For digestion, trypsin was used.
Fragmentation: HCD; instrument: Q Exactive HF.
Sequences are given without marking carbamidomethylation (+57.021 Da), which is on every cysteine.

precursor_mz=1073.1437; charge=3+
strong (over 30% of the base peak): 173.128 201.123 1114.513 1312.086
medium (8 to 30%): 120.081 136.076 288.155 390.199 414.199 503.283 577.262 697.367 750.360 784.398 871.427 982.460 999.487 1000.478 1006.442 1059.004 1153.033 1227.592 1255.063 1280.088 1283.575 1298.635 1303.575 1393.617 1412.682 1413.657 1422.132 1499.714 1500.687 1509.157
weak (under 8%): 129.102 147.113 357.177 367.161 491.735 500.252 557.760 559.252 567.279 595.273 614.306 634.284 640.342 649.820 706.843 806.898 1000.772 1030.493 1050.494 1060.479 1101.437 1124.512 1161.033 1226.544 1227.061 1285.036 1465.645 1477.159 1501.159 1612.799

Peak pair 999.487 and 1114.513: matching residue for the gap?
The interval measures 115.026 and matches aspartate (D), residue mass 115.027.

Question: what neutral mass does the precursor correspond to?
By the relation M = (m/z − 1.00728) × 3, M is 3216.409 Da.

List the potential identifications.
TVSSGYGGGM(+15.99)GMGGGGFELSNALDQSSGHLNEK (85%); or TVSSGYGGGMGM(+15.99)GGGGFELSNALDQSSGHLNEK (15%)
Positional isomers that this scan does not fully resolve.

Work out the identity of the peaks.
147.113 y1 +K, 390.199 y3 +NE, 503.283 y4 +L, 640.342 y5 +H, 697.367 y6 +G, 784.398 y7 +S, 871.427 y8 +S, 999.487 y9 +Q, 500.252 y9²⁺, 1114.513 y10 +D, 557.760 y10²⁺, 1227.592 y11 +L, 614.306 y11²⁺, 1298.635 y12 +A, 649.820 y12²⁺, 1412.682 y13 +N, 706.843 y13²⁺, 1499.714 y14 +S, 750.360 y14²⁺, 1612.799 y15 +L, 806.898 y15²⁺, 1030.493 y20²⁺, 1059.004 y21²⁺ +G, 1124.512 y22²⁺ +M, 1153.033 y23²⁺ +G, 1226.544 y24²⁺ +M(+15.99), 1255.063 y25²⁺ +G, 1283.575 y26²⁺ +G, 1312.086 y27²⁺ +G, 1393.617 y28²⁺ +Y, 1422.132 y29²⁺ +G, 1465.645 y30²⁺ +S, 1509.157 y31²⁺ +S, 1006.442 y31³⁺, 201.123 b2 +TV, 288.155 b3 +S, 595.273 b6 +SGY, 1101.437 b12, 129.102 y1-H2O, 982.460 y9-NH3, 491.735 y9-NH3²⁺, 1050.494 y21-NH3²⁺, 1280.088 y27-CH4SO²⁺, 1303.575 y27-NH3²⁺, 1477.159 y31-CH4SO²⁺, 357.177 b4-H2O, 414.199 b5-H2O, 577.262 b6-H2O, 634.284 b7-H2O, 173.128 a2, 567.279 a6, 120.081 imm. F, 136.076 imm. Y